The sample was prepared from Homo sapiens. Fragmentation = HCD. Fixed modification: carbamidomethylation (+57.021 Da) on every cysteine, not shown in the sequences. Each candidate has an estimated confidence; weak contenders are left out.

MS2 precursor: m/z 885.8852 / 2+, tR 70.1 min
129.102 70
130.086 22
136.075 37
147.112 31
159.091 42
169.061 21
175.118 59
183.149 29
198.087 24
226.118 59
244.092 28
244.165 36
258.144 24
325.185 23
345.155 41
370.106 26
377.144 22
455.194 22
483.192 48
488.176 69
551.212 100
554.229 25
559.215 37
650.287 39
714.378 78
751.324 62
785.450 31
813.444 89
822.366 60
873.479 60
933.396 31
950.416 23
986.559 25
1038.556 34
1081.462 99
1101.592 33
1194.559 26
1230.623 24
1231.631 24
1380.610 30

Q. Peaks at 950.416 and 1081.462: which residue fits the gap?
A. For a gap of 131.046, the match is methionine (M), with residue mass 131.040.

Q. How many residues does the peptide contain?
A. Residues: 16.

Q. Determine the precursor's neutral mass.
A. By the relation M = (m/z − 1.00728) × 2, M is 1769.756 Da.

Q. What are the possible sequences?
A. EGGFDAIMQATVCDEK [99%]

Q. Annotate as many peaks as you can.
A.
129.102: y1-18
130.086: y1-17
147.112: y1
169.061: b2-18
244.092: b3
258.144: y2-18
377.144: GGFD internal
488.176: b5-18
551.212: y4
559.215: b6-18
650.287: y5
751.324: y6
822.366: y7
933.396: y8-17
950.416: y8
1081.462: y9
1194.559: y10
1380.610: b13

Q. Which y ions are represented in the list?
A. y1, y4, y5, y6, y7, y8, y9 and y10.

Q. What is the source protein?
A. Integrin beta-3 (ITGB3, P05106), residues 246 to 261.